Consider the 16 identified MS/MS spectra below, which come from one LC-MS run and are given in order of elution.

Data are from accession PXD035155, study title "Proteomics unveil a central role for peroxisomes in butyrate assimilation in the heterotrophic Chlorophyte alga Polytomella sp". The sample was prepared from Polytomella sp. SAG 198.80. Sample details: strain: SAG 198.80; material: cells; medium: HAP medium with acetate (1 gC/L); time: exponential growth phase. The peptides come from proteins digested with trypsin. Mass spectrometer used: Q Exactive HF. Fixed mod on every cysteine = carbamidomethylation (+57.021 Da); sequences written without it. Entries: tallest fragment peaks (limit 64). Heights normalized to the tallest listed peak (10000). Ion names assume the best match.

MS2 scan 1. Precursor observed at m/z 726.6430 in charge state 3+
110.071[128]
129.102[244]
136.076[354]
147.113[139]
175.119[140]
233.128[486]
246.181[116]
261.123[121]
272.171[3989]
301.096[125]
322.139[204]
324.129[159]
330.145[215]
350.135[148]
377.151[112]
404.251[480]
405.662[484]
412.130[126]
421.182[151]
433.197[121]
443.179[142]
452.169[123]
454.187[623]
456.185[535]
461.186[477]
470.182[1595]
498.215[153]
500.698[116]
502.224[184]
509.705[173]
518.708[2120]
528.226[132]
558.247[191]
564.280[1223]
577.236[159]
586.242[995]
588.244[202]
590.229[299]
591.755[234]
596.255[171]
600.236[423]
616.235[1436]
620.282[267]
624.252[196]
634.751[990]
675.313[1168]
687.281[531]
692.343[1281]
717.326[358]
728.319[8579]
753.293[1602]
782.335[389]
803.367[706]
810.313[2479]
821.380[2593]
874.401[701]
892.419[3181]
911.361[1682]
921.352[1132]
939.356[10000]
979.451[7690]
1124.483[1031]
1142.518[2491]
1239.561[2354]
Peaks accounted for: {"110.071": "H immonium", "129.102": "y1-H2O", "136.076": "Y immonium", "147.113": "y1", "233.128": "int. PY-CO", "246.181": "y2", "261.123": "int. PY", "322.139": "a3", "324.129": "int. HGE", "350.135": "b3", "377.151": "b6^2+", "404.251": "y4", "405.662": "b7^2+", "421.182": "int. HGEP", "461.186": "int. EHHG", "470.182": "b8^2+", "509.705": "b9-H2O^2+", "518.708": "b9^2+", "564.280": "y5", "588.244": "a5", "600.236": "b10^2+", "616.235": "b5", "620.282": "y11^2+", "634.751": "b11-H2O^2+", "675.313": "y6-NH3", "692.343": "y6", "753.293": "b6", "803.367": "y7-H2O", "810.313": "b7", "821.380": "y7", "874.401": "y8-H2O", "892.419": "y8", "911.361": "a8", "921.352": "b8-H2O", "939.356": "b8", "979.451": "y9", "1142.518": "y10", "1239.561": "y11"}
Best match: (ac)-SGYEHHGEPYSAEQCGTVK (99%)
Modifications: acetylation on the N-terminus; Chemical formula: C92H132N26O34S; Precursor neutral mass: 2176.907 Da

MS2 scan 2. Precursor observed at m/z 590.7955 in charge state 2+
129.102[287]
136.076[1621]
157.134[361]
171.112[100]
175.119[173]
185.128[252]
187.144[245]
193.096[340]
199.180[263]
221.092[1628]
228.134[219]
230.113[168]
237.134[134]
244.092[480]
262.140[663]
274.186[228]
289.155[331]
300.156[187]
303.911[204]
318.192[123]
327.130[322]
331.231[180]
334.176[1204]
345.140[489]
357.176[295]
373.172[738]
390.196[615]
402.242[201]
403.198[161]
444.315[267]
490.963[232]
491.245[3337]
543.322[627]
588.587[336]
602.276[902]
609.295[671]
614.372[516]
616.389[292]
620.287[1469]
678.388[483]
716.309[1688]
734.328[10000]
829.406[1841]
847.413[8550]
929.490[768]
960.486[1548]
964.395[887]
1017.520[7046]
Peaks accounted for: {"129.102": "y1-H2O", "136.076": "Y immonium", "171.112": "int. GL", "193.096": "a2", "221.092": "b2", "228.134": "int. LN", "230.113": "int. TQ", "244.092": "int. NE", "262.140": "y2", "327.130": "int. NET-H2O", "334.176": "b3", "345.140": "int. NET", "357.176": "int. LNE", "373.172": "y3-NH3", "390.196": "y3", "491.245": "y4", "602.276": "y5-H2O", "620.287": "y5", "734.328": "y6", "829.406": "y7-H2O", "847.413": "y7", "1017.520": "y9"}
Best match: YGLLNETQDK (99%)
Modifications: none; Chemical formula: C51H81N13O19; Precursor neutral mass: 1179.576 Da

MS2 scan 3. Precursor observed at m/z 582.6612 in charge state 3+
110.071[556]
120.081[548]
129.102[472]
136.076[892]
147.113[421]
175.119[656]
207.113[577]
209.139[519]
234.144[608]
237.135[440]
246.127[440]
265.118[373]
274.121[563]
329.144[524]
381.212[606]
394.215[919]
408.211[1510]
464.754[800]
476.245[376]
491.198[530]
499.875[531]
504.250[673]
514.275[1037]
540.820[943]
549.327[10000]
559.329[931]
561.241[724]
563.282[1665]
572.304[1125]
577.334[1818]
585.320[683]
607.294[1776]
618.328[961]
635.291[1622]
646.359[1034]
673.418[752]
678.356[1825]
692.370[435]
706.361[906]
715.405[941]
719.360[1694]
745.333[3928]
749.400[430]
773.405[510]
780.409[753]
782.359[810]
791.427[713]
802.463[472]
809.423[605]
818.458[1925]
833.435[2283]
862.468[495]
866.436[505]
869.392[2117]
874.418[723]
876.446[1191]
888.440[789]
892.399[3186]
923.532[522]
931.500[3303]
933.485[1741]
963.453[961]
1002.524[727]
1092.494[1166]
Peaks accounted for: {"110.071": "H immonium", "129.102": "y1-H2O", "136.076": "Y immonium", "147.113": "y1", "209.139": "a2", "237.135": "b2", "408.211": "b8^2+", "464.754": "b9^2+", "577.334": "y5", "585.320": "b12^2+", "678.356": "b7", "791.427": "b16-H2O^2+"}
Best match: HVVVEGGHLVAAPGYIK (90%)
Modifications: none; Chemical formula: C81H128N22O21; Precursor neutral mass: 1744.962 Da

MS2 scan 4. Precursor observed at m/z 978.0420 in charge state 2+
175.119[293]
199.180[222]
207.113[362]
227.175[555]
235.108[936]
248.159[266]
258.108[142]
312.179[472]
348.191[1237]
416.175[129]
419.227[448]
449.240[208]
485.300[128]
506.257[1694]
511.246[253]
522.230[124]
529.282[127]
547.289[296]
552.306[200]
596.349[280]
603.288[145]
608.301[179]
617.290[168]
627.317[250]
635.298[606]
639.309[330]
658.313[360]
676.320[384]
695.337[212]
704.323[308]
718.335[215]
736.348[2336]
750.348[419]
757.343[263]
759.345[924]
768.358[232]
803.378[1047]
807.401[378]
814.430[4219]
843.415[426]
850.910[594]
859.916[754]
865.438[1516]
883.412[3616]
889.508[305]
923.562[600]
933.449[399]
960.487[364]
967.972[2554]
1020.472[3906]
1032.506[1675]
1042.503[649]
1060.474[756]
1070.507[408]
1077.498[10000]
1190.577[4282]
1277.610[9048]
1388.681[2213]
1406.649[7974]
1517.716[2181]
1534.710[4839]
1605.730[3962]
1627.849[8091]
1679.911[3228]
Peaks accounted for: {"199.180": "a2", "227.175": "b2", "248.159": "y2", "608.301": "y5", "807.401": "y7", "814.430": "y16^2+", "923.562": "b9", "1032.506": "y10", "1627.849": "y16"}
Best match: LLTPAASLRPGAAQTCVTK (90%)
Modifications: only the fixed ones; Chemical formula: C84H147N25O26S; Precursor neutral mass: 1954.069 Da

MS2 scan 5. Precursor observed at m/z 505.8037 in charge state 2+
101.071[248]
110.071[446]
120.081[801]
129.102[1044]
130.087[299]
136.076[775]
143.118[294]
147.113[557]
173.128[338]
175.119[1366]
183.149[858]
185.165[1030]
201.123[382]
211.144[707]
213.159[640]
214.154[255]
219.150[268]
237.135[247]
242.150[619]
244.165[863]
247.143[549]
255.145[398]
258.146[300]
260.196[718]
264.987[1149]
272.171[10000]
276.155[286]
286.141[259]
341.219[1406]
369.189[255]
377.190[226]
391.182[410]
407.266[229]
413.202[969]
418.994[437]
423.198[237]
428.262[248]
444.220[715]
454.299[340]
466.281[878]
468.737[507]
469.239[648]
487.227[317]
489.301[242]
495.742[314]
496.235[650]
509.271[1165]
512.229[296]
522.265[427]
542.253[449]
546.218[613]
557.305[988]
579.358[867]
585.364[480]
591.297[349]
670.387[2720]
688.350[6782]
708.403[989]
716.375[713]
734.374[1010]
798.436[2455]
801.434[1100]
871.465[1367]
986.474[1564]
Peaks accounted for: {"101.071": "Q immonium", "175.119": "y1", "185.165": "a2", "213.159": "b2", "255.145": "y2-NH3", "272.171": "y2", "286.141": "int. IGD", "341.219": "b3", "369.189": "y3-H2O", "444.220": "y4", "454.299": "b4", "557.305": "y5", "670.387": "y6", "798.436": "y7"}
Best match: VLQLIGDPR (99%)
Modifications: none; Chemical formula: C45H79N13O13; Precursor neutral mass: 1009.593 Da

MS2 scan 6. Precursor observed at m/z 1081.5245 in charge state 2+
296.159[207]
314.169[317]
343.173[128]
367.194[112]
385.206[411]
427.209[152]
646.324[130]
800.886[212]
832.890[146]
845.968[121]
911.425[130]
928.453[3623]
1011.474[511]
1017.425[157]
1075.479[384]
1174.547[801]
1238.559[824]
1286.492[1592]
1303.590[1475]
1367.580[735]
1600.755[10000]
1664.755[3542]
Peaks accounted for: {"296.159": "b3-H2O", "314.169": "b3", "367.194": "b4-H2O", "385.206": "b4", "646.324": "y6", "800.886": "y16-CH4SO^2+", "832.890": "y16^2+", "911.425": "y10-NH3", "928.453": "y10", "1075.479": "y11", "1174.547": "y12-CH4SO", "1238.559": "y12", "1303.590": "y13-CH4SO", "1367.580": "y13", "1600.755": "y16-CH4SO", "1664.755": "y16"}
Best match: ELAALPTVEYM(ox)PGGAGQNTAR (90%)
Modifications: oxidation on M11; Chemical formula: C92H148N26O32S; Precursor neutral mass: 2161.034 Da

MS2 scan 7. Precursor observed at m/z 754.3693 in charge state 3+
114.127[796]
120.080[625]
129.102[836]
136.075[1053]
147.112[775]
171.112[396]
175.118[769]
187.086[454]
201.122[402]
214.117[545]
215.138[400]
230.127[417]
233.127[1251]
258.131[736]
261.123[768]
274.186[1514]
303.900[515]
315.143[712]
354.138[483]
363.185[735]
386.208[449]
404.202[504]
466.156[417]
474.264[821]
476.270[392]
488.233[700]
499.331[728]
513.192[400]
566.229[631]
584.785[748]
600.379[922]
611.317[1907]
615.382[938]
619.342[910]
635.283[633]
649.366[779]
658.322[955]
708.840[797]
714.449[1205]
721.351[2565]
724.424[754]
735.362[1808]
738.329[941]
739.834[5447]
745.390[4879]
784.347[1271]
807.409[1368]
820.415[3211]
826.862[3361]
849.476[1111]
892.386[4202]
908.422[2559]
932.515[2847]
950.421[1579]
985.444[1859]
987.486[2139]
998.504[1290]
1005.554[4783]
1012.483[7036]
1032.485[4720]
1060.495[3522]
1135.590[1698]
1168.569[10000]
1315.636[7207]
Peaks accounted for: {"120.080": "F immonium", "175.118": "y1", "230.127": "a2", "315.143": "b3", "474.264": "y4", "584.785": "y10^2+", "611.317": "y5", "658.322": "y11^2+", "708.840": "y12^2+", "1012.483": "y8", "1168.569": "y10", "1315.636": "y11"}
Best match: AWGVSNETTFGVCQLHEVAR (90%)
Modifications: only the fixed ones; Chemical formula: C98H149N29O31S; Precursor neutral mass: 2260.086 Da

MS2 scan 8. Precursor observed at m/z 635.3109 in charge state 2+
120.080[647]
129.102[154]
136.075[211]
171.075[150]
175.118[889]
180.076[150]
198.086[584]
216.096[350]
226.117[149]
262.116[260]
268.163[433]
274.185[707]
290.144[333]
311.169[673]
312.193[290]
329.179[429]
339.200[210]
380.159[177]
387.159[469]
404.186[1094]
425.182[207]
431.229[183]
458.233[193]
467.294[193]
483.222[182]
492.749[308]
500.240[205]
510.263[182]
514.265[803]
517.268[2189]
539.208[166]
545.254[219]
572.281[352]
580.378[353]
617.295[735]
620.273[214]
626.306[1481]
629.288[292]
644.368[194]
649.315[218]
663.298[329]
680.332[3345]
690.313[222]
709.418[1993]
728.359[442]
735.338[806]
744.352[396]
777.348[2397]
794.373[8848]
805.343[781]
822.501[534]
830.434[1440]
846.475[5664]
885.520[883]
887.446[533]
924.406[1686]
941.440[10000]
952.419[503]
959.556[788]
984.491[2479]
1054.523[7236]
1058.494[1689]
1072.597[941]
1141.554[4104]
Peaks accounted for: {"120.080": "F immonium", "136.075": "Y immonium", "175.118": "y1", "198.086": "b2-H2O", "216.096": "b2", "262.116": "int. FN", "290.144": "y2", "311.169": "b3-H2O", "329.179": "b3", "387.159": "y3-NH3", "404.186": "y3", "425.182": "int. FNY", "458.233": "b4-H2O", "500.240": "y4-NH3", "517.268": "y4", "572.281": "b5-H2O", "626.306": "p-H2O^2+", "663.298": "y5-NH3", "680.332": "y5", "735.338": "b6-H2O", "777.348": "y6-NH3", "794.373": "y6", "924.406": "y7-NH3", "941.440": "y7", "1054.523": "y8", "1141.554": "y9"}
Best match: QSLFNYLNDR (99%)
Modifications: none; Chemical formula: C56H84N16O18; Precursor neutral mass: 1268.607 Da

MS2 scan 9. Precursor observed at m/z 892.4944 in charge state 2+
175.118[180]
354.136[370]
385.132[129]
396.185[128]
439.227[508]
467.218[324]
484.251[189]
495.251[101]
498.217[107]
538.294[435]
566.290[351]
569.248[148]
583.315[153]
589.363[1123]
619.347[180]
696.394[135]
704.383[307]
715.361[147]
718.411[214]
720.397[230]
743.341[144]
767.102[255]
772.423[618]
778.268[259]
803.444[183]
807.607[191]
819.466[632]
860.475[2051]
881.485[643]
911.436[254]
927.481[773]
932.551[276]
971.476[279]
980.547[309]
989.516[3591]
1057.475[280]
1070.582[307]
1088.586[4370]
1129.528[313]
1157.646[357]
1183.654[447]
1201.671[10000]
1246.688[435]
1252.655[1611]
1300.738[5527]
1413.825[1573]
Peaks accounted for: {"175.118": "y1", "354.136": "b5-NH3", "467.218": "b6-NH3", "484.251": "b6", "566.290": "b7-NH3", "583.315": "b7", "589.363": "y5", "696.394": "b8", "704.383": "y6", "819.466": "y16-H2O^2+", "860.475": "y8", "989.516": "y9", "1070.582": "y10-H2O", "1088.586": "y10", "1183.654": "y11-H2O", "1201.671": "y11", "1300.738": "y12", "1413.825": "y13"}
Best match: AGAGNLVLVEGVDTTIVR (99%)
Modifications: none; Chemical formula: C77H134N22O26; Precursor neutral mass: 1782.974 Da

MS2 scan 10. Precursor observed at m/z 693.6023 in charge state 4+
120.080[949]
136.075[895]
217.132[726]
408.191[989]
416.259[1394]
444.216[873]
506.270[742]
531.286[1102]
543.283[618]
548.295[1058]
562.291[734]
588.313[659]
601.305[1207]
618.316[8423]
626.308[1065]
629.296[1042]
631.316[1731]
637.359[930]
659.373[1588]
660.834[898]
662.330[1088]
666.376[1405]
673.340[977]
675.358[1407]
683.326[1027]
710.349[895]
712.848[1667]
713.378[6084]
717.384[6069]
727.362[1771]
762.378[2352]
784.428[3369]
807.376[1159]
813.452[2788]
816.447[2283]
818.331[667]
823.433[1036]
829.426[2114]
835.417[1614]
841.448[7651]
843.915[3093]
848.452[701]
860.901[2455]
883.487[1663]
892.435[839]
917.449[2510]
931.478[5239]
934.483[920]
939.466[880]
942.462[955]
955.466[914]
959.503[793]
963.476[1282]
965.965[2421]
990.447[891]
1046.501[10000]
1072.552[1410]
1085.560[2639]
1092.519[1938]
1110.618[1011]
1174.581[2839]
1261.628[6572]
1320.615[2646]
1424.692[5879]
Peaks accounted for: {"120.080": "F immonium", "136.075": "Y immonium", "408.191": "int. PFY", "416.259": "y3", "506.270": "b5-H2O", "531.286": "y4", "543.283": "b10^2+", "618.316": "y5", "631.316": "y11^2+", "637.359": "b6", "712.848": "y12^2+", "717.384": "y6", "762.378": "y13^2+", "813.452": "a8", "816.447": "y7", "823.433": "b8-H2O", "841.448": "b8", "843.915": "y14^2+", "917.449": "y15^2+", "931.478": "y8", "965.965": "y16^2+", "1046.501": "y9", "1085.560": "b10", "1174.581": "y10", "1261.628": "y11", "1424.692": "y12"}
Best match: LVHSSLGFPFYVYSKDDVVSDQIR (99%)
Modifications: none; Chemical formula: C128H191N31O38; Precursor neutral mass: 2770.380 Da

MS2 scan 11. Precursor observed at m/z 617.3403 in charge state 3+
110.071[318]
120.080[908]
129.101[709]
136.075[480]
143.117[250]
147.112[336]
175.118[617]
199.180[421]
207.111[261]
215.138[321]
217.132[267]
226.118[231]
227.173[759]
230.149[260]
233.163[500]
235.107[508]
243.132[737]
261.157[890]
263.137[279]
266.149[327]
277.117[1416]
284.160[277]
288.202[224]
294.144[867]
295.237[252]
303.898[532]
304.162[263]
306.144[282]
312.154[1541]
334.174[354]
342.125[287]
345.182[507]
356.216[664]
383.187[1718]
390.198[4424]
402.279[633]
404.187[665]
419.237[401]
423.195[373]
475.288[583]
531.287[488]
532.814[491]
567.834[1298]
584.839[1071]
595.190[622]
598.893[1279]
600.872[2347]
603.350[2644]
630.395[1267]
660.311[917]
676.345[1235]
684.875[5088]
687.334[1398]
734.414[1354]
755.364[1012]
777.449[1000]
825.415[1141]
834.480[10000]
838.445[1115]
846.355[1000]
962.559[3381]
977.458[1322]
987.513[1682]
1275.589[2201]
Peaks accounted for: {"120.080": "F immonium", "136.075": "Y immonium", "175.118": "y1", "207.111": "int. YA-CO", "230.149": "int. TK", "233.163": "int. FL-CO", "235.107": "int. YA", "261.157": "int. FL", "263.137": "int. VY", "284.160": "a3", "294.144": "b3-H2O", "306.144": "int. YAA", "312.154": "b3", "334.174": "int. AVY", "383.187": "b4", "402.279": "y3", "567.834": "y10^2+", "603.350": "y11^2+", "630.395": "y5", "684.875": "y12^2+", "734.414": "y13^2+", "777.449": "y6", "834.480": "y7", "838.445": "b16^2+", "962.559": "y8"}
Best match: (pyro)-QTVAVYAATKGFLDKVR (99%)
Modifications: cyclisation to pyroglutamate on the N-terminus; Chemical formula: C85H136N22O24; Precursor neutral mass: 1848.999 Da

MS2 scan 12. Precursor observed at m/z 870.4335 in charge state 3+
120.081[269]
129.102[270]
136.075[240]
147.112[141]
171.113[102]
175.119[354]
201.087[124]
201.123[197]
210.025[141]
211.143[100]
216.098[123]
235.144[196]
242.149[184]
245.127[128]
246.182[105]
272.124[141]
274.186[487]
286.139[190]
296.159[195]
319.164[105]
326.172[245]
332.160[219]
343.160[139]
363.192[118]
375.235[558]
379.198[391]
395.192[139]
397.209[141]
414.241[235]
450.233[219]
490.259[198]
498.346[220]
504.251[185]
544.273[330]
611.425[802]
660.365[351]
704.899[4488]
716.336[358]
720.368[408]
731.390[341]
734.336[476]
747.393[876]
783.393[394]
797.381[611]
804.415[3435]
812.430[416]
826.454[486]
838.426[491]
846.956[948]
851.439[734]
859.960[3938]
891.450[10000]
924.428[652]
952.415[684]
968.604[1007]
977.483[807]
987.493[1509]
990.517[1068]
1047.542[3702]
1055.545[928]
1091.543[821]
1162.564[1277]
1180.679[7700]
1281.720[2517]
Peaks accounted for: {"136.075": "Y immonium", "175.119": "y1", "235.144": "a2", "245.127": "b2-H2O", "272.124": "int. DGV", "286.139": "int. GLD", "326.172": "int. PLD", "332.160": "b3-H2O", "343.160": "int. GLDG", "375.235": "y3", "490.259": "y4", "660.365": "y6", "734.336": "b7-H2O", "747.393": "y7", "804.415": "y8", "891.450": "y9", "990.517": "y10", "1047.542": "y11", "1162.564": "y12"}
Best match: YVSATTEPLDSLGLDGVSGSGLDLSR (90%)
Modifications: none; Chemical formula: C111H181N29O43; Precursor neutral mass: 2608.279 Da

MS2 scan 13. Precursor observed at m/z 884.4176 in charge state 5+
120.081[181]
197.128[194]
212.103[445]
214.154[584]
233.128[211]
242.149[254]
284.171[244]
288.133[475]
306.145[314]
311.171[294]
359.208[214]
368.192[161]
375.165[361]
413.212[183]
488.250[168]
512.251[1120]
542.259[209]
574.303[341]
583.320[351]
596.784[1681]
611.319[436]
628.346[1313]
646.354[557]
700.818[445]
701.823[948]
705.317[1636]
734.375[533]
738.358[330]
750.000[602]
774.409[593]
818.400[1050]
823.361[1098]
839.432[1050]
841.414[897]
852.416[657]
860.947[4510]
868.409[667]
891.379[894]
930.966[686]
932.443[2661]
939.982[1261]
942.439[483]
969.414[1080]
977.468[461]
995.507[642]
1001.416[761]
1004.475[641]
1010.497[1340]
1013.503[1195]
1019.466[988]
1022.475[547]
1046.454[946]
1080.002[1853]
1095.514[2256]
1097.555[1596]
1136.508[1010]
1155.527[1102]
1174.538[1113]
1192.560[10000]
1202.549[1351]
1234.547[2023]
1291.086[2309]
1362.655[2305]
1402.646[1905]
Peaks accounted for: {"120.081": "F immonium", "197.128": "int. VP", "212.103": "int. PN", "214.154": "a2", "242.149": "b2", "284.171": "y2", "288.133": "int. FGT-H2O", "306.145": "int. FGT", "311.171": "int. VPN", "368.192": "int. PNVG", "375.165": "int. PYN", "413.212": "y3", "488.250": "int. LPYN", "542.259": "y4", "596.784": "y9^2+", "628.346": "b6-H2O", "646.354": "b6", "705.317": "y5", "818.400": "y6", "839.432": "b8-H2O", "932.443": "y7", "1019.466": "b27^3+", "1095.514": "y8", "1174.538": "y9-H2O", "1192.560": "y9", "1362.655": "y11"}
Best match: QIFGTVPNVGVFDTAYHQTM(ox)PAHAFM(ox)YGLPYNLYEEHK (90%)
Modifications: oxidation on M20 and oxidation on M26; Chemical formula: C204H289N49O58S2; Precursor neutral mass: 4417.052 Da

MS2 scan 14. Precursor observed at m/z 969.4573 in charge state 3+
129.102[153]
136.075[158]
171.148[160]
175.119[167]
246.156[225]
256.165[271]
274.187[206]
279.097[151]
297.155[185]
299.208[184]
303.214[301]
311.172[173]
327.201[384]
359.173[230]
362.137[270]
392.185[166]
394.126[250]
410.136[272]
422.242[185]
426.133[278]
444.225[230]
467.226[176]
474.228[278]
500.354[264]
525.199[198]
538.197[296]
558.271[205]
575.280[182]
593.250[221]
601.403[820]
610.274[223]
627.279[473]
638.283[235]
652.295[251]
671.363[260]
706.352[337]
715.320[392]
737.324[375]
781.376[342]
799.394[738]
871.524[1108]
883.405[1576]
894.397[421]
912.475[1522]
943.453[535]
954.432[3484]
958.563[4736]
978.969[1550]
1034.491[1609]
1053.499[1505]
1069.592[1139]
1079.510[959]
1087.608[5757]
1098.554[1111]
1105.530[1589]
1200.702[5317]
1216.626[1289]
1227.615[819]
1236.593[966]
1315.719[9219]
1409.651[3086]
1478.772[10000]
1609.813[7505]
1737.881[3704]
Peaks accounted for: {"136.075": "Y immonium", "175.119": "y1", "246.156": "y2", "362.137": "b3", "525.199": "b4", "627.279": "y5", "638.283": "b5", "737.324": "y6-H2O", "883.405": "y8", "954.432": "y9", "1053.499": "y10", "1409.651": "y13"}
Best match: VM(ox)DYLLLEEEFVNNQVAGAQHEDAR (90%)
Modifications: oxidation on M2; Chemical formula: C125H192N34O44S; Precursor neutral mass: 2905.350 Da

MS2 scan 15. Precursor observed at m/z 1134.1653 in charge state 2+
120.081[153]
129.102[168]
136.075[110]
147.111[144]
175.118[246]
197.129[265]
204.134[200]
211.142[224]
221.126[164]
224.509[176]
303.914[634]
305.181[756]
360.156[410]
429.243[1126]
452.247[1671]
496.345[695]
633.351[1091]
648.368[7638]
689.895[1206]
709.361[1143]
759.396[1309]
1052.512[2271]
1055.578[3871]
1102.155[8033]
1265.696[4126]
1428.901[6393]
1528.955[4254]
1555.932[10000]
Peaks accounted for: {"120.081": "F immonium", "129.102": "y1-H2O", "147.111": "y1", "204.134": "y2", "305.181": "y3", "452.247": "y4", "648.368": "y6", "689.895": "b12^2+", "759.396": "y7-NH3", "1055.578": "b9", "1102.155": "p-CH4SO^2+", "1265.696": "b11"}
Best match: VM(ox)RPLELISPLLIQPVFTGK (90%)
Modifications: oxidation on M2; Chemical formula: C106H179N25O27S; Precursor neutral mass: 2266.316 Da

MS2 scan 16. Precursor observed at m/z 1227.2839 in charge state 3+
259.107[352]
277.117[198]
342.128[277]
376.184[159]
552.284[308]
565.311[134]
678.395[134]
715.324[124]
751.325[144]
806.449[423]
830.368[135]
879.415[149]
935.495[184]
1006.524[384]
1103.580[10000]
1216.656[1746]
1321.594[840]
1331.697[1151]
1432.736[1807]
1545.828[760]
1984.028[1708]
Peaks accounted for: {"259.107": "b2-H2O", "277.117": "b2", "342.128": "int. PDE", "376.184": "b3", "565.311": "y4", "678.395": "y5", "715.324": "int. PDEPLY", "751.325": "int. PLYDFD", "806.449": "y6", "935.495": "y7", "1006.524": "y8", "1103.580": "y9", "1216.656": "y10", "1331.697": "y11", "1432.736": "y12", "1545.828": "y13"}
Best match: (ac)-SFVPDEPLYDFDKTPVIEITDIPAEQIQYVR (90%)
Modifications: acetylation on the N-terminus; Chemical formula: C170H255N37O54; Precursor neutral mass: 3678.830 Da